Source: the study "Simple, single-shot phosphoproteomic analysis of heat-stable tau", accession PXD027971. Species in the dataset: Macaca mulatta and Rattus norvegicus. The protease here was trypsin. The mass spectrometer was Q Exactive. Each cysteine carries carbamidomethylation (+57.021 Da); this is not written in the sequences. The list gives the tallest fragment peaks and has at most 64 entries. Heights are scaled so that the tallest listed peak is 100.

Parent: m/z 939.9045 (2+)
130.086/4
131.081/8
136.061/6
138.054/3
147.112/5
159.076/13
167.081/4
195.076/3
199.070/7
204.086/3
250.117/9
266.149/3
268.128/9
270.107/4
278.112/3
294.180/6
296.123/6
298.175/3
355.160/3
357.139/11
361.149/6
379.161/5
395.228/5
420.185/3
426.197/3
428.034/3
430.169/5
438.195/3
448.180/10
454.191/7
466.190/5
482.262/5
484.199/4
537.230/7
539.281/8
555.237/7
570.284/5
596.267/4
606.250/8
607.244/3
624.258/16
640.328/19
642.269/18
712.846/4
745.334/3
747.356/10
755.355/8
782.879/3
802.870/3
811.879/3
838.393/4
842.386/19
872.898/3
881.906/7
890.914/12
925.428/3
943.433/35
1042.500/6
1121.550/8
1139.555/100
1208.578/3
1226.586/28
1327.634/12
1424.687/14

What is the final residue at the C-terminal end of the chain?
The residue is lysine (K).

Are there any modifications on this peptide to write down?
Yes. Mods: phosphorylation on S4.

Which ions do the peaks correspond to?
y1-NH3 = 130.086 | a2 = 131.081 | y1 = 147.112 | b2 = 159.076 | b3-H2O = 270.107 | y2 = 294.180 | internal-PVT = 298.175 | b4-H3PO4 = 357.139 | y3 = 395.228 | b5-H3PO4 = 454.191 | y4 = 482.262 | y5 = 539.281 | b6-H3PO4 = 555.237 | y11++ = 570.284 | y6 = 640.328 | b7-H3PO4 = 642.269 | y14++ = 712.846 | y15-H3PO4++ = 747.356 | y7 = 755.355 | y16-H3PO4++ = 811.879 | b9-H3PO4 = 838.393 | y8 = 842.386 | precursor-H3PO4++ = 890.914 | y9-H2O = 925.428 | y9 = 943.433 | y10 = 1042.500 | y11-H2O = 1121.550 | y11 = 1139.555 | y12-H2O = 1208.578 | y12 = 1226.586 | y13 = 1327.634 | y14 = 1424.687

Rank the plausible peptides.
1. SAES(ph)PTSPVTSDTGSTFK - 99%